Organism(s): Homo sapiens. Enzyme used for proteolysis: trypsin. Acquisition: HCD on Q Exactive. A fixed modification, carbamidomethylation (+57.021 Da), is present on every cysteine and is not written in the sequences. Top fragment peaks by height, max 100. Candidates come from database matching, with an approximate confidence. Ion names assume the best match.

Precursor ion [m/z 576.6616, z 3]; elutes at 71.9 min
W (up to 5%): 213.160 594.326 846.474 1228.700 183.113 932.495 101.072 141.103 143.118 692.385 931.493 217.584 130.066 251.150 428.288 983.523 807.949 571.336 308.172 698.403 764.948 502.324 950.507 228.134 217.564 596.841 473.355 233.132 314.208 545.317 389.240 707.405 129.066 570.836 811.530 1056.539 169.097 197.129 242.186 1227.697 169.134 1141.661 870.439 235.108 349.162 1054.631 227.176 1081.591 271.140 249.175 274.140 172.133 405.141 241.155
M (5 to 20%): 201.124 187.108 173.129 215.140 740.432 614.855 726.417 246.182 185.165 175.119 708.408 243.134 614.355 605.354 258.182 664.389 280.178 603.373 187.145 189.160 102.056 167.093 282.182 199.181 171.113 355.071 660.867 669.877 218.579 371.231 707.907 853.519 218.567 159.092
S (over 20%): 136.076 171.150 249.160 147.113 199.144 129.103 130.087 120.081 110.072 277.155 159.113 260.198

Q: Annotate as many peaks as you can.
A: 136.076: immonium Y, 249.160: a2, 147.113: y1, 129.103: y1-H2O, 130.087: y1-NH3, 110.072: immonium H, 277.155: b2, 260.198: y2, 740.432: y6, 726.417: y11^2, 605.354: y9^2, 603.373: y5, 102.056: immonium E, 660.867: y10-H2O^2, 669.877: y10^2, 371.231: y3-H2O, 853.519: y7, 807.949: y12^2, 502.324: y4, 596.841: y9-NH3^2, 389.240: y3, 242.186: y2-H2O

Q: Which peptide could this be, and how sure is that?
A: LYLENK(+114.04)IHTLELK 0.99

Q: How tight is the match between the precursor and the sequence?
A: The theoretical m/z is 576.6612, which gives an error of +0.7 ppm.

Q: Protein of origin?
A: Cell cycle and apoptosis regulator protein 2 (CCAR2, Q8N163), residues 827 to 839.

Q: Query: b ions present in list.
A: b2.

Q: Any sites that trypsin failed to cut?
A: No.